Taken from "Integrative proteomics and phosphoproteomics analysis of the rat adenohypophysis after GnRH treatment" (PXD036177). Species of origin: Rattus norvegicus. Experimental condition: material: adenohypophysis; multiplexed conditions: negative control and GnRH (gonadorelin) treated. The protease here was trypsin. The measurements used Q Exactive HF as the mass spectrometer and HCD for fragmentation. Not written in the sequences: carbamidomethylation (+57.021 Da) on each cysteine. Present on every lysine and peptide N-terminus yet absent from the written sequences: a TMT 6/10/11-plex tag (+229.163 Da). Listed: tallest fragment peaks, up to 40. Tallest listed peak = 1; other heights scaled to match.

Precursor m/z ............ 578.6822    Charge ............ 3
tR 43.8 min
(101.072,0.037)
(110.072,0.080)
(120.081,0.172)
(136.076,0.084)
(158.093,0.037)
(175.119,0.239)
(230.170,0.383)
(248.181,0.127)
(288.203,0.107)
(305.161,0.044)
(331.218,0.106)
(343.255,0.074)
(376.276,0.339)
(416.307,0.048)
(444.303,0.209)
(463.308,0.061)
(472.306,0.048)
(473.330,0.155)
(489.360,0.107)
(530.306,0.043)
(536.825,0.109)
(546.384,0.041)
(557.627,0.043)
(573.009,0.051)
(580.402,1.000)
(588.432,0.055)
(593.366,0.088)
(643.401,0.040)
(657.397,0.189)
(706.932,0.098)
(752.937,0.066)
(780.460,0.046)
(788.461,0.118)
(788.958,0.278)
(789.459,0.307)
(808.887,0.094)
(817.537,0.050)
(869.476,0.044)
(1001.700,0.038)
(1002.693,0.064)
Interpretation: NLKEELQVFR [99%]
Modifications: only the fixed ones | Calculated mass: 1733.0241 Da | Explained intensity: 29% | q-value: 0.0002 | Observed mass: 1733.025 Da | Order not shown by the fragments: N1-E4
Peak assignments: immonium Q at 101.072; immonium F at 120.081; y1-NH3 at 158.093; y1 at 175.119; whole tag at 230.170; y2-NH3 at 305.161; b4++ at 472.306; b5++ at 536.825; prec-NH3+++ at 573.009; b6++ at 593.366; b7++ at 657.397; b8++ at 706.932; b9++ at 780.460